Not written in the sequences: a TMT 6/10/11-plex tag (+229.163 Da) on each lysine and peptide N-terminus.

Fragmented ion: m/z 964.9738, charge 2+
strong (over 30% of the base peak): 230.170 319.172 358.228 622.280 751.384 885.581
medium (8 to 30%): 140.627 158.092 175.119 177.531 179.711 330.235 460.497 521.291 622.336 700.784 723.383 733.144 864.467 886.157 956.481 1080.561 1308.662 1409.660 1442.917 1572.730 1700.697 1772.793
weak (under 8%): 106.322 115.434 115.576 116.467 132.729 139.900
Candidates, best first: {"QYTEISQLDSTDGSR": "99%"}
Modified residues: only the fixed ones
Mass error: +0.2 ppm
Matched intensity: 57%
Order not shown by the fragments: S6-D9, S10-D12, G13-S14
Matched peaks: 158.09 is y1-NH3, 175.12 is y1, 230.17 is whole tag, 319.17 is y3, 330.24 is a1, 358.23 is b1, 521.29 is b2, 622.28 is y6, 622.34 is b3, 723.38 is a4, 751.38 is b4, 864.47 is b5

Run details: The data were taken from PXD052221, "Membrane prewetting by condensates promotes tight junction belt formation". Organism of origin: Canis lupus familiaris. Sample details: strain: MDCK-II. Proteolysis was carried out with trypsin. What were the spectra measured on? Orbitrap Fusion Lumos.